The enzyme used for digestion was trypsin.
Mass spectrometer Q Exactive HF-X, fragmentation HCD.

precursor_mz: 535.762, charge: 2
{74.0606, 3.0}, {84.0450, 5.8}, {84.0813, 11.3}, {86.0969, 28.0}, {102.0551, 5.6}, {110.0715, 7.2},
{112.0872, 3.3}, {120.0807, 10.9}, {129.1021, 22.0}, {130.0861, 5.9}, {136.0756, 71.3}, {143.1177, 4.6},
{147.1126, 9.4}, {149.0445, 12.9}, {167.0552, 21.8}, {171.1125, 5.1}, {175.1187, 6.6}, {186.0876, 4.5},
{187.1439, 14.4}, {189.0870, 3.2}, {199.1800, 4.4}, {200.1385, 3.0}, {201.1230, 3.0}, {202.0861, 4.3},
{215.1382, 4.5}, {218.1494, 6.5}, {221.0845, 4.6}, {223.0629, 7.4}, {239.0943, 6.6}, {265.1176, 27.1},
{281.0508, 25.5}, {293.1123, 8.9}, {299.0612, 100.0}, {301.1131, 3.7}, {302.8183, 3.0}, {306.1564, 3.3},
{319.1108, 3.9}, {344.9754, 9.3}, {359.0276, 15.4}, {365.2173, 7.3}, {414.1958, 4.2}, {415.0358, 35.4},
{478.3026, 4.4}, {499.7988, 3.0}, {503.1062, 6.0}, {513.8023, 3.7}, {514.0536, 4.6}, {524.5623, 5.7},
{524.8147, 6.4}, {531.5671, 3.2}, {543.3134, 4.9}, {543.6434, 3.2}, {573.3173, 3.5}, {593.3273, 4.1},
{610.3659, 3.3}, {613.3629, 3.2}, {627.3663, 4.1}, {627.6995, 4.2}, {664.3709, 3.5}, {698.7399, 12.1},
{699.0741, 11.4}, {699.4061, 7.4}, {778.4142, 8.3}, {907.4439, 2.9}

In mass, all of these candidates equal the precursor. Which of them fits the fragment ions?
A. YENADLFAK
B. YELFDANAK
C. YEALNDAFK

YENADLFAK, listed as A.

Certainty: secure
Interpreted peaks: 84.0450 (imm(E-H2O)), 84.0813 (imm(K-NH3)), 86.0969 (imm(L/I)), 102.0551 (imm(E)), 120.0807 (imm(F)), 129.1021 (y1-H2O), 130.0861 (y1-NH3), 136.0756 (imm(Y)), 147.1126 (y1), 200.1385 (y2-H2O), 201.1230 (y2-NH3), 218.1494 (y2), 265.1176 (a2), 293.1123 (b2), 301.1131 (int. NAD), 365.2173 (y3), 414.1958 (int. NADL), 478.3026 (y4), 593.3273 (y5), 664.3709 (y6), 778.4142 (y7), 907.4439 (y8)